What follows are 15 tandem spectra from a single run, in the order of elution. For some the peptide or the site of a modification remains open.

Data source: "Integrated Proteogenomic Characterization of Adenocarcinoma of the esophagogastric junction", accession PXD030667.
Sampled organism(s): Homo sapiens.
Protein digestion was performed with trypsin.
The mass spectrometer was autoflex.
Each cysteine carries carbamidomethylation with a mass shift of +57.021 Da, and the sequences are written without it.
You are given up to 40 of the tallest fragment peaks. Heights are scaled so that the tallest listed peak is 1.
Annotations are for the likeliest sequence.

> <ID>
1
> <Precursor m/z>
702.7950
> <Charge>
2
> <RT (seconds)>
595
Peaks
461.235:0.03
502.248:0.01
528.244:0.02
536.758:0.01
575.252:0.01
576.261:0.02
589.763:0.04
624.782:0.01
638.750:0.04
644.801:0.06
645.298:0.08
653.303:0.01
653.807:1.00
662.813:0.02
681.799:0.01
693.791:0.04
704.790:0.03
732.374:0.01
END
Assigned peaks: 461.24 [y5] | 502.25 [y9^2] | 536.76 [y10-98^2] | 575.25 [b5-98] | 576.26 [y6] | 653.81 [precursor-98^2] | 693.79 [precursor-18^2] | 732.37 [y7]
Likeliest peptide: SFS[+79.9663]RDRDEAGGK, probability 0.70 / S[+79.9663]FSRDRDEAGGK, probability 0.20
Taxon: Homo sapiens

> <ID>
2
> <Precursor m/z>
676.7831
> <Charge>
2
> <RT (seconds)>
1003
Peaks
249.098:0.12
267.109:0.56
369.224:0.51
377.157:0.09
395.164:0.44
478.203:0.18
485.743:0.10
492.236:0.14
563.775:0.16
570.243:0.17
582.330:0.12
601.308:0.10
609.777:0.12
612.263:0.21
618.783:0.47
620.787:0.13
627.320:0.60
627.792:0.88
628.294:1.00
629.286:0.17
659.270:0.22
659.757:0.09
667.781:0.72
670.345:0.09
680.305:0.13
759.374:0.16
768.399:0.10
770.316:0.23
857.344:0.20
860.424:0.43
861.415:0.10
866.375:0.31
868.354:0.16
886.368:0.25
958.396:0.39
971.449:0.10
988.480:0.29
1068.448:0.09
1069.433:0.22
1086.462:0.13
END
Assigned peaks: 249.10 [b2-18] | 267.11 [b2] | 369.22 [y3] | 377.16 [b3-18] | 395.16 [b3] | 478.20 [b4-18] | 601.31 [y5-98] | 612.26 [y10^2] | 627.79 [precursor-98^2] | 628.29 [precursor-98^2+i] | 667.78 [precursor-18^2] | 759.37 [y7-98] | 770.32 [y6] | 857.34 [y7] | 860.42 [y8-98] | 886.37 [b8-98] | 958.40 [y8] | 988.48 [y9-98] | 1068.45 [y9-18] | 1069.43 [y9-17] | 1086.46 [y9]
Likeliest peptide: EHQTSAYS[+79.9663]PPR, probability 0.99
Modifications: phosphorylation on S8; Share of listed intensity explained: 68%; Taxon: Homo sapiens

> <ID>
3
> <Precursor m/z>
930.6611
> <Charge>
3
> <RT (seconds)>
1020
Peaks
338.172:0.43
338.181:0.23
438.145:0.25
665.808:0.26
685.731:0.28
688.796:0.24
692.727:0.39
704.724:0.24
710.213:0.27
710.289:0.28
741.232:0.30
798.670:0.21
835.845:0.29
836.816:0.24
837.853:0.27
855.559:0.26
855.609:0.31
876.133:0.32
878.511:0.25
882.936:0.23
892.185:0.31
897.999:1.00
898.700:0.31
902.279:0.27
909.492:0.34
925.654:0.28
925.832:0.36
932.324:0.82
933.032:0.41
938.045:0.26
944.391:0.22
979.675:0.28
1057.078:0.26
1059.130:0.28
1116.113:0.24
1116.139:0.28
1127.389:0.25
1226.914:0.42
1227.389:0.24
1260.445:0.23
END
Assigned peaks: 338.18 [y2] | 898.00 [precursor-98^3] | 1226.91 [b20^2] | 1260.45 [b10]
Likeliest peptide: RNSDRS[+79.9663]EDGYHS[+79.9663]DGDYGEHDYR, probability 0.10 / RNS[+79.9663]DRSEDGYHS[+79.9663]DGDYGEHDYR, probability 0.10 / RNSDRSEDGY[+79.9663]HS[+79.9663]DGDYGEHDYR, probability 0.10 / RNSDRSEDGY[+79.9663]HSDGDY[+79.9663]GEHDYR, probability 0.10 / other, probability 0.60

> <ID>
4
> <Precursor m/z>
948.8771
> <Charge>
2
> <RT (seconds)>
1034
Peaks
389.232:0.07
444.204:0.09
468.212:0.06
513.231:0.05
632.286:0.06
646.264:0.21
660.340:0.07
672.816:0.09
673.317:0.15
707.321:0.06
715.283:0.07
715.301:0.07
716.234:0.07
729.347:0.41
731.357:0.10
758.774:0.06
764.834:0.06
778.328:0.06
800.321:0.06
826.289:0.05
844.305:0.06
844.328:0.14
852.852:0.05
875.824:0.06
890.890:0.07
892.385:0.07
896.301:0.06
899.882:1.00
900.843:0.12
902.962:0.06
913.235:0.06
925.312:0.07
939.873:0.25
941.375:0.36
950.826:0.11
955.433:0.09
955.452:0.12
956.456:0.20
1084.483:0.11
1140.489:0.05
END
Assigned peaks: 444.20 [b4] | 513.23 [b5-18] | 646.26 [b6] | 715.28 [b7-98] | 729.35 [y6] | 800.32 [y14-98^2] | 844.33 [b8-98] | 875.82 [y15-18^2] | 899.88 [precursor-98^2] | 939.87 [precursor-18^2] | 941.38 [b9-98] | 955.43 [y8] | 1084.48 [y9]
Likeliest peptide: KAEDSDS[+79.9663]EPEPEDNVR, probability 0.90
Modifications: phosphorylation on S7; Share of listed intensity explained: 58%; Taxon: Homo sapiens

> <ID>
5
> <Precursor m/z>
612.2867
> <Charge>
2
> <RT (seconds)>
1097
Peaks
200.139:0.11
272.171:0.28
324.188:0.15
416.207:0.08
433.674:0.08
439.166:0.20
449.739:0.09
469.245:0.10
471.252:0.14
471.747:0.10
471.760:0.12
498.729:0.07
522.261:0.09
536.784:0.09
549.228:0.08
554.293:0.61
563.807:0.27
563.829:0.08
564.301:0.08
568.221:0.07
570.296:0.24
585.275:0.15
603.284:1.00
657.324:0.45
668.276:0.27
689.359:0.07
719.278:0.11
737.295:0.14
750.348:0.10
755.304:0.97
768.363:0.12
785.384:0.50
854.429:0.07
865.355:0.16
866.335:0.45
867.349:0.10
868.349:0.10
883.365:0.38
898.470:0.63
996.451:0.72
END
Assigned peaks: 200.14 [a2] | 272.17 [y2] | 324.19 [b3-17] | 433.67 [y7-17^2] | 439.17 [y3] | 449.74 [y8-98^2] | 469.25 [y4-98] | 498.73 [y8^2] | 570.30 [y5-98] | 603.28 [precursor-18^2] | 657.32 [y6-98] | 668.28 [y5] | 737.30 [y6-18] | 755.30 [y6] | 785.38 [y7-98] | 854.43 [b8-98] | 865.36 [y7-18] | 866.34 [y7-17] | 883.37 [y7] | 898.47 [y8-98] | 996.45 [y8]
Likeliest peptide: QVLQSTQS[+79.9663]PR, probability 0.99
Modifications: phosphorylation on S8; Share of listed intensity explained: 73%; Taxon: Homo sapiens

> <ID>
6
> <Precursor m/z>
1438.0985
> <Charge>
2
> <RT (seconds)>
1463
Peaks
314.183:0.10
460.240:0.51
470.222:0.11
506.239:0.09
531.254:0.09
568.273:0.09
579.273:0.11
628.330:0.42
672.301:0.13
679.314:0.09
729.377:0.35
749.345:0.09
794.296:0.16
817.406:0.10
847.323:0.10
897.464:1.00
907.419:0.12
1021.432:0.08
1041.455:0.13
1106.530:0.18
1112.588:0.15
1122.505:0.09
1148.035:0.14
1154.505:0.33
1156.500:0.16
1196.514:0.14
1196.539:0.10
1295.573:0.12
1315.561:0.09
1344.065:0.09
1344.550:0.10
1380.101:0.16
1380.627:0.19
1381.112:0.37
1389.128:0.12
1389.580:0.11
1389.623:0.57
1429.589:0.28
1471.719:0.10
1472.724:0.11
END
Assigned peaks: 460.24 [y4] | 470.22 [b5-98] | 628.33 [y6] | 729.38 [y7] | 794.30 [b7] | 847.32 [b8-18] | 897.46 [y9] | 1041.46 [y20^2] | 1112.59 [y11] | 1154.51 [y22^2] | 1344.07 [y25^2] | 1389.13 [precursor-98^2] | 1429.59 [precursor-17^2]
Likeliest peptide: TSPTT[+79.9663]PEASATNS[+79.9663]PCTSKPATPAPSEK, probability 0.20 / TSPTT[+79.9663]PEASATNSPCT[+79.9663]SKPATPAPSEK, probability 0.15 / TSPTT[+79.9663]PEAS[+79.9663]ATNSPCTSKPATPAPSEK, probability 0.10 / TS[+79.9663]PTTPEASATNS[+79.9663]PCTSKPATPAPSEK, probability 0.05 / other, probability 0.50

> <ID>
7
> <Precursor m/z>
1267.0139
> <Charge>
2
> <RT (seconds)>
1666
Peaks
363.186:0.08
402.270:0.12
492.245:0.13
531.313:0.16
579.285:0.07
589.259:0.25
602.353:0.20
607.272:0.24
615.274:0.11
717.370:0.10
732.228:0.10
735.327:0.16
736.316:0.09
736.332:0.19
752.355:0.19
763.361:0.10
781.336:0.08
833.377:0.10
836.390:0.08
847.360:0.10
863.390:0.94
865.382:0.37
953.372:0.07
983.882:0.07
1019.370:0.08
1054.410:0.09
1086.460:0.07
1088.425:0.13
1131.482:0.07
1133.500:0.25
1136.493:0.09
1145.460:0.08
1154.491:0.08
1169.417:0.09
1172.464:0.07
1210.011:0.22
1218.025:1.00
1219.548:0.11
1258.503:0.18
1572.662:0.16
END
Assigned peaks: 402.27 [y4] | 492.25 [b4] | 531.31 [y5] | 589.26 [b5-18] | 602.35 [y6] | 607.27 [b5] | 717.37 [y7] | 735.33 [b6] | 863.39 [b7] | 1088.43 [b21-98^2] | 1133.50 [y11] | 1218.03 [precursor-98^2] | 1258.50 [precursor-17^2] | 1572.66 [y16-98]
Likeliest peptide: FTDKDQQPSGS[+79.9663]EGEDDDAEAALK, probability 0.45 / FTDKDQQPS[+79.9663]GSEGEDDDAEAALK, probability 0.45
Taxon: Homo sapiens

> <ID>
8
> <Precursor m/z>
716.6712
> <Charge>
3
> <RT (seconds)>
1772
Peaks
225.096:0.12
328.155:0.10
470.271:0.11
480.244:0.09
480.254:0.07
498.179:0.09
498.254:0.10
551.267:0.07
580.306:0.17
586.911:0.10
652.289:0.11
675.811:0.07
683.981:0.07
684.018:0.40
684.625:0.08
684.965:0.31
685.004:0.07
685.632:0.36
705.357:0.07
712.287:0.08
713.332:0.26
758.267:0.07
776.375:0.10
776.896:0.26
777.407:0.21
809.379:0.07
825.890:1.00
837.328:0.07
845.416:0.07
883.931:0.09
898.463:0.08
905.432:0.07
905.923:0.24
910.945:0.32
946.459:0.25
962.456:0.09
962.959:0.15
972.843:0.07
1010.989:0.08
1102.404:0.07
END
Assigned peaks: 225.10 [b2] | 580.31 [b5] | 652.29 [y11^2] | 684.02 [precursor-98^3] | 837.33 [y7-18] | 845.42 [b7] | 905.92 [y15^2] | 962.46 [y16^2] | 962.96 [y16^2+i]
Likeliest peptide: SHILEQHPHTLDLS[+79.9663]PSEK, probability 0.50 / SHILEQHPHTLDLSPS[+79.9663]EK, probability 0.10 / other, probability 0.40

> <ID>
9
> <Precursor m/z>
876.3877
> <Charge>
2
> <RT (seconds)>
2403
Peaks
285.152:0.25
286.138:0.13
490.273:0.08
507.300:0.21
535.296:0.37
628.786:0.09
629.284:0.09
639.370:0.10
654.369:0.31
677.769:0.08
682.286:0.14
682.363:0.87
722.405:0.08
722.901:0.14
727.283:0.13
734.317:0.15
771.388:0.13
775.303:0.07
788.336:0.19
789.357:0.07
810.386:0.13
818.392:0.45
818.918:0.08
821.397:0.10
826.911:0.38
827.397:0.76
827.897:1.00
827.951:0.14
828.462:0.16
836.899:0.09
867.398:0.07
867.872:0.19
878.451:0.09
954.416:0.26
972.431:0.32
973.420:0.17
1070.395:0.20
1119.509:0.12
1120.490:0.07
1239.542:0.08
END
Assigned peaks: 285.15 [b3] | 507.30 [a5] | 535.30 [b5] | 628.79 [y11-98^2] | 629.28 [y11-98^2+i] | 654.37 [a6] | 677.77 [y11^2] | 682.36 [b6] | 734.32 [y12^2] | 788.34 [y7-98] | 827.40 [precursor-98^2] | 827.90 [precursor-98^2+i] | 867.87 [precursor-17^2] | 972.43 [y9-98] | 1070.40 [y9] | 1119.51 [y10-98]
Likeliest peptide: GNLLHFPSS[+79.9663]QGEEEK, probability 0.60 / GNLLHFPS[+79.9663]SQGEEEK, probability 0.30
Taxon: Homo sapiens

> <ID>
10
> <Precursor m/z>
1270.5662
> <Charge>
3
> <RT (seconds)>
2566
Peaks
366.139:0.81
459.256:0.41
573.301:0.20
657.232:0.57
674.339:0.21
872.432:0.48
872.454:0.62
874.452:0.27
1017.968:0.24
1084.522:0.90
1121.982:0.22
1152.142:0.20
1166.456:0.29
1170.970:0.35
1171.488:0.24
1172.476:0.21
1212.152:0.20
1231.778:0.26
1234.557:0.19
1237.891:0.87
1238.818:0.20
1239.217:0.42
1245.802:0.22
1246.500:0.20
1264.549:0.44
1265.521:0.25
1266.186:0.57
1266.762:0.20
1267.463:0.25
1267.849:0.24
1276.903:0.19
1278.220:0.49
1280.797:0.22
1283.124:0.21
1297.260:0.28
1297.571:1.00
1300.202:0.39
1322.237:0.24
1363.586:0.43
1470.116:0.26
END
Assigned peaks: none
Likeliest peptide: no reliable match

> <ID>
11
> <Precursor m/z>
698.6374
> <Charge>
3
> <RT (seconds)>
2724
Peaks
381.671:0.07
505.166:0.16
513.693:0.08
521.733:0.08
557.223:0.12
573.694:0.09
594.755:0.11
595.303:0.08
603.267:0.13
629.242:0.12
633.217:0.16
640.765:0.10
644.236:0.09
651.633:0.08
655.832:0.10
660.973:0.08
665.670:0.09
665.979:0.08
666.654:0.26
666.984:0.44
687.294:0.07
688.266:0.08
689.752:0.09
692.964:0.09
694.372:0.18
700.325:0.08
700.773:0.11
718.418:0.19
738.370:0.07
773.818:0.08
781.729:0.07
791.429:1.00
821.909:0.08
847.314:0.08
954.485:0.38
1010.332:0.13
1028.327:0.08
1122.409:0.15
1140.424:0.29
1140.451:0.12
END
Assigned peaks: 505.17 [b10-18^2] | 595.30 [y5] | 665.98 [precursor-98^3] | 692.96 [precursor-17^3] | 694.37 [y6] | 700.77 [b13^2] | 791.43 [y7] | 954.49 [y8] | 1122.41 [b11-18] | 1140.42 [b11]
Likeliest peptide: S[+79.9663]DRGSGQGDSLYPVGYLDK, probability 0.30 / SDRGS[+79.9663]GQGDSLYPVGYLDK, probability 0.20 / SDRGSGQGDS[+79.9663]LYPVGYLDK, probability 0.10 / other, probability 0.40

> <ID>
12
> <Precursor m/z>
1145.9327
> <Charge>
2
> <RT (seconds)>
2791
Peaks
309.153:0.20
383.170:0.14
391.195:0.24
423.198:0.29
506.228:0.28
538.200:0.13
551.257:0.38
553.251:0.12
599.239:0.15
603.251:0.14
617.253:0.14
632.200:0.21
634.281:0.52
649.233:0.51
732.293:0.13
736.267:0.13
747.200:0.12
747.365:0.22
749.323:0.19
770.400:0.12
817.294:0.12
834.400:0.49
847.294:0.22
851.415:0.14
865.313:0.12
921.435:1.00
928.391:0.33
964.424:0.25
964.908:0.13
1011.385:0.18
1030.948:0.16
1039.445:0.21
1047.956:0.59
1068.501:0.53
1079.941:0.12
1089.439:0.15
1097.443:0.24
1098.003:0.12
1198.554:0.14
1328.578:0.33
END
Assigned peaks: 391.20 [y3] | 506.23 [y4] | 617.25 [y5-17] | 634.28 [y5] | 649.23 [b6-98] | 736.27 [b7-98] | 747.20 [b6] | 747.37 [y6] | 770.40 [y7-64] | 834.40 [y7] | 865.31 [b8-98] | 921.44 [y8] | 928.39 [y16-98^2] | 1068.50 [y9] | 1328.58 [y11]
Likeliest peptide: S[+79.9663]VAS[+79.9663]NQSEMEFSSLQDM[+15.9949]PK, probability 0.95
Modifications: phosphorylation on S1, phosphorylation on S4 and oxidation on M17; Share of listed intensity explained: 51%; Taxon: Homo sapiens

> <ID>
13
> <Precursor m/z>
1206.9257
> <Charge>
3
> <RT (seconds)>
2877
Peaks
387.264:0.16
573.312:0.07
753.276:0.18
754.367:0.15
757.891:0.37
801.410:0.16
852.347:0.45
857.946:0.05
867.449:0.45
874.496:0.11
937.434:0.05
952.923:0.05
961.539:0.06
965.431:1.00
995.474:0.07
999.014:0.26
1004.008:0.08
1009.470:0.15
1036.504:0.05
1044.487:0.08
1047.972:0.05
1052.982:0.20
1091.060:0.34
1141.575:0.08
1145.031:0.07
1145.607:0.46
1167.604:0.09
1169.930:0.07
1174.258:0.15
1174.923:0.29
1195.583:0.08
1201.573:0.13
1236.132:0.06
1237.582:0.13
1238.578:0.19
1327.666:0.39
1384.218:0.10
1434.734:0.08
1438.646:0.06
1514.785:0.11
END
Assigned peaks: 387.26 [y3] | 573.31 [y11^2] | 753.28 [b6] | 754.37 [b7-98] | 757.89 [y15^2] | 801.41 [y16^2] | 852.35 [b7] | 857.95 [y17^2] | 867.45 [b8-98] | 874.50 [y8] | 937.43 [a8] | 952.92 [b19^2] | 961.54 [y9] | 965.43 [b8] | 999.01 [y21^2] | 1004.01 [b21-98^2] | 1009.47 [b20^2] | 1044.49 [b9-18] | 1052.98 [b21^2] | 1091.06 [y23^2] | 1141.58 [y24^2] | 1145.03 [b23^2] | 1145.61 [y11] | 1174.26 [precursor-98^3] | 1237.58 [b25^2] | 1327.67 [y28^2] | 1384.22 [y29^2] | 1438.65 [b13] | 1514.79 [y15]
Likeliest peptide: AKS[+79.9663]QEEVLPSSTTPSPGGALSPSGQPSSSATEVVLR, probability 0.90
Modifications: phosphorylation on S3; Share of listed intensity explained: 84%; Taxon: Homo sapiens

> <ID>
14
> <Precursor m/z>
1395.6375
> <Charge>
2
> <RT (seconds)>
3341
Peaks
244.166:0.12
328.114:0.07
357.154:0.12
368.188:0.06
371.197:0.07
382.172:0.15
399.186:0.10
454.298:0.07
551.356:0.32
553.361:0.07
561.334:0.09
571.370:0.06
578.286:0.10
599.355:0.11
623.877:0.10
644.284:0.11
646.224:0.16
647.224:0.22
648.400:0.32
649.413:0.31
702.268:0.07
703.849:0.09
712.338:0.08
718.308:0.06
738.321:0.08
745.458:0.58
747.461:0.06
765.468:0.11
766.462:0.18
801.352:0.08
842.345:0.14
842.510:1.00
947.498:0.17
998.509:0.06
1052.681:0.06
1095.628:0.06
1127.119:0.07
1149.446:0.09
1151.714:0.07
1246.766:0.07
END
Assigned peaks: 244.17 [y2] | 328.11 [b3-18] | 454.30 [y4] | 551.36 [y5] | 599.36 [internal PPPLPP] | 623.88 [y12^2] | 648.40 [y6] | 702.27 [b6] | 745.46 [y7] | 801.35 [b7] | 842.51 [y8] | 1246.77 [y12]
Likeliest peptide: ESEVCPVPTNS[+79.9663]PS[+79.9663]PPPLPPPPPLPK, probability 0.75 / ESEVCPVPT[+79.9663]NSPS[+79.9663]PPPLPPPPPLPK, probability 0.10 / other, probability 0.15
Taxon: Homo sapiens

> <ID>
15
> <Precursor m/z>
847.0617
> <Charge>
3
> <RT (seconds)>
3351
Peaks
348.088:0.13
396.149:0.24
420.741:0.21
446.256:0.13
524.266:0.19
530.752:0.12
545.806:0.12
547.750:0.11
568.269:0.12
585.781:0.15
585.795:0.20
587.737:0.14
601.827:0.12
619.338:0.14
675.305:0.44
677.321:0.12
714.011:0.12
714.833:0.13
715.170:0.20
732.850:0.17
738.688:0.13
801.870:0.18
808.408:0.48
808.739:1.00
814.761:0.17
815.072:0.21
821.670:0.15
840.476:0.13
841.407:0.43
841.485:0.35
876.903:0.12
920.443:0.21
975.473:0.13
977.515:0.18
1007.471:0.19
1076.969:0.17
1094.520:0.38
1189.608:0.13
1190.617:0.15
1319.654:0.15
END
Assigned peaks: 348.09 [b3-18] | 420.74 [y8^2] | 446.26 [y4] | 547.75 [y10^2] | 675.31 [b6] | 732.85 [y13^2] | 840.48 [y8] | 977.52 [b10-98] | 1007.47 [y9]
Likeliest peptide: T[+79.9663]PSPLVLEGTIEQSS[+79.9663]PPLSPTTK, probability 0.45 / TPS[+79.9663]PLVLEGTIEQSS[+79.9663]PPLSPTTK, probability 0.30 / T[+79.9663]PSPLVLEGTIEQSSPPLS[+79.9663]PTTK, probability 0.05 / TPS[+79.9663]PLVLEGTIEQSSPPLS[+79.9663]PTTK, probability 0.05
Taxon: Homo sapiens